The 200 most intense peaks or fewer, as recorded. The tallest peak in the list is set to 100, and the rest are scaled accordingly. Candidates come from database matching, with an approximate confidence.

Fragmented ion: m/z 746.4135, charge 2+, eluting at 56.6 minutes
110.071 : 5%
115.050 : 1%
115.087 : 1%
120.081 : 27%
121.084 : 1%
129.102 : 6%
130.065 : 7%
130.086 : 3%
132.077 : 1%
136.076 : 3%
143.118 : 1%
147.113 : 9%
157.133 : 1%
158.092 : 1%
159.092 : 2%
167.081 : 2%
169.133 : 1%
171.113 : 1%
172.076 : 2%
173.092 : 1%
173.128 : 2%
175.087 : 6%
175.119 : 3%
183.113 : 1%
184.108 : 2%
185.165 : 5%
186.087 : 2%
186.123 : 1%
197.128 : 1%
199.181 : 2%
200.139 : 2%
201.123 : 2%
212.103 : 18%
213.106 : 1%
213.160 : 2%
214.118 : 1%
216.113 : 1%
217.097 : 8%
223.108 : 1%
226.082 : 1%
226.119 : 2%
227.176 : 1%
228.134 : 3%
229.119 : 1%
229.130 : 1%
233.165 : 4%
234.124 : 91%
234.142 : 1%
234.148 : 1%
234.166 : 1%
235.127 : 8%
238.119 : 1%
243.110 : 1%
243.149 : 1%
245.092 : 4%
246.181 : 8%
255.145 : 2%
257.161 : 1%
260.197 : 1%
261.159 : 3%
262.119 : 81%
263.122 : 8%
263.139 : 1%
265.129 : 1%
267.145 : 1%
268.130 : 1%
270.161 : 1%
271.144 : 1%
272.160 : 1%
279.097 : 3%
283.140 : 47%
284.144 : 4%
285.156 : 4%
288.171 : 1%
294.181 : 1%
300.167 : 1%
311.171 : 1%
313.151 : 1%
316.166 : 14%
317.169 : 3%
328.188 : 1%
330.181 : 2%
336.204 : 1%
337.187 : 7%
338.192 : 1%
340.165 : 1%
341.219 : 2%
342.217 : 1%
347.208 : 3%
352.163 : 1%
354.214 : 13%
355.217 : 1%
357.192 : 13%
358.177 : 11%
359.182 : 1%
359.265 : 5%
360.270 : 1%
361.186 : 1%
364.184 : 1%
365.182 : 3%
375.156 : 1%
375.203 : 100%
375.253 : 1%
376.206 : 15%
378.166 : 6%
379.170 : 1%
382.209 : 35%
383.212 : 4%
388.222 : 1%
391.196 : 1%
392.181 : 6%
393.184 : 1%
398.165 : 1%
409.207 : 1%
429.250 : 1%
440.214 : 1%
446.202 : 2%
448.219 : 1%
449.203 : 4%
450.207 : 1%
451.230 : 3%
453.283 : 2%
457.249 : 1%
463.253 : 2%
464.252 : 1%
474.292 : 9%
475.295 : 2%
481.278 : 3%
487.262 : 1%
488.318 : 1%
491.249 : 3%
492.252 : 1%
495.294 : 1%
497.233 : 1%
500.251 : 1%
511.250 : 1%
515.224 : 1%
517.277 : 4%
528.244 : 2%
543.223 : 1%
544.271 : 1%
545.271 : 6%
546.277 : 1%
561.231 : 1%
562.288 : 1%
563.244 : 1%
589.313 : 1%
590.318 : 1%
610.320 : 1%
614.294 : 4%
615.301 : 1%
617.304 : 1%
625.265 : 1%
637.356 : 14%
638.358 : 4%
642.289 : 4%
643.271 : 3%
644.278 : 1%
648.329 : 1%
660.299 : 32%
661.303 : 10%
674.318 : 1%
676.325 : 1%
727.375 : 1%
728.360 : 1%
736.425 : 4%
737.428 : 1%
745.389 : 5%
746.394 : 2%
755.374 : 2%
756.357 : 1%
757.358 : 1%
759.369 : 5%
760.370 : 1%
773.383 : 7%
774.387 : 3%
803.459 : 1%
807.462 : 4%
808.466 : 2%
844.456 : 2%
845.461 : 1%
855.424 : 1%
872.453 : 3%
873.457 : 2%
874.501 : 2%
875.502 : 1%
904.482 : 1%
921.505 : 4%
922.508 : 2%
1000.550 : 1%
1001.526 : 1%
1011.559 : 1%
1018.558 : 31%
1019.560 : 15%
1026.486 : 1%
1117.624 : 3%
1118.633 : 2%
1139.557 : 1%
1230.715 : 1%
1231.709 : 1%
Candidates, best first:
1. NFLVPNAVYDIVK (99%)
PTMs: none
Molecular formula: C71H110N16O19
Calculated monoisotopic mass: 1490.8133 Da
Mass error: -0.6 ppm
Intensity explained: 75%
Bond coverage: 11 of 12
Source protein: Erlin-2 (ERLIN2, O94905)
Protein's organism: Homo sapiens
Neutral mass: 1490.812 Da
Residues the ladder does not order: N1-F2
Interpreted peaks: 120.081 Imm-F, 121.084 Imm-F iso1, 129.102 y1-H2O, 130.086 y1-NH3, 136.076 Imm-Y, 143.118 int. AV-CO, 147.113 y1, 158.092 int. NA-CO, 169.133 int. VP-CO, 171.113 int. AV, 184.108 int. PN-CO, 185.165 int. LV-CO, 186.087 int. NA, 197.128 int. VP, 201.123 int. DI-CO, 212.103 int. PN, 213.106 int. PN iso1, 213.160 int. LV, 229.119 int. DI, 233.165 int. FL-CO, 234.124 a2, 245.092 b2-NH3, 246.181 y2, 261.159 int. FL, 262.119 b2, 263.122 b2 iso1, 263.139 int. VY, 279.097 int. YD, 283.140 int. PNA, 284.144 int. PNA iso1, 285.156 int. NAV, 311.171 int. VPN, 328.188 int. DIV, 347.208 a3, 357.192 b3-H2O, 358.177 b3-NH3, 359.182 b3-NH3 iso1, 359.265 y3, 360.270 y3 iso1, 375.203 b3, 376.206 b3 iso1, 378.166 int. VYD, 379.170 int. VYD iso1, 382.209 int. VPNA, 383.212 int. VPNA iso1, 392.181 int. YDI, 393.184 int. YDI iso1, 448.219 int. NAVY, 449.203 int. AVYD, 450.207 int. AVYD iso1, 457.249 b4-NH3, 474.292 y4, 475.295 y4 iso1, 491.249 int. VYDI, 492.252 int. VYDI iso1, 545.271 int. PNAVY, 546.277 int. PNAVY iso1, 637.356 y5, 638.358 y5 iso1, 660.299 int. PNAVYD, 661.303 int. PNAVYD iso1, 736.425 y6, 737.428 y6 iso1, 807.462 y7, 808.466 y7 iso1, 904.482 y8-NH3, 921.505 y8, 922.508 y8 iso1, 1000.550 y9-H2O, 1018.558 y9, 1019.560 y9 iso1, 1117.624 y10, 1118.633 y10 iso1, 1230.715 y11, 1231.709 y11 iso1

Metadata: Material from Homo sapiens was analysed. Sample conditions: clinical group: histologically normal; time: adult; material: monocytes; extract: basic reversed-phase peptide fractionation; method: basic reversed-phase fractionation, LTQ Orbitrap Velos; fraction: 02. These are HCD spectra.